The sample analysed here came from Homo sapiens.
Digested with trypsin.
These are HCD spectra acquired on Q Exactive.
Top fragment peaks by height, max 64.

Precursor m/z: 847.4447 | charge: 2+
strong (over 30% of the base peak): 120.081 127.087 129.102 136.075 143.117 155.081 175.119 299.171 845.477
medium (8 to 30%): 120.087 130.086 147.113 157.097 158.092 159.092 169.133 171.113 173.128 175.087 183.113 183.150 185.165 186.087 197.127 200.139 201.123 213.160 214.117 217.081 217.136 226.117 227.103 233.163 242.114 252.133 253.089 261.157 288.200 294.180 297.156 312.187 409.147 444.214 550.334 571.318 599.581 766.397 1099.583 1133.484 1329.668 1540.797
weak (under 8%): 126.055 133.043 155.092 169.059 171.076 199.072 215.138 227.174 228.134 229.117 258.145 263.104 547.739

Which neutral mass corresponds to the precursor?
1692.875 Da = 2 × (m/z − 1.00728).

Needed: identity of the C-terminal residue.
R = arginine.

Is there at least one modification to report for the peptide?
Negative.

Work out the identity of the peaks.
127.087	a2+
136.075	imm. Y
155.081	b2+
158.092	y1-NH3+
175.119	y1+
252.133	b3+
550.334	y4+
1099.583	y9+
1329.668	y11+

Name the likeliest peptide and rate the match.
GPPITEAYVTDVLYR (99%)

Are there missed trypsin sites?
It has none.

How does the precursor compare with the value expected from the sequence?
The error is +1.5 ppm, given a calculated m/z of 847.4434.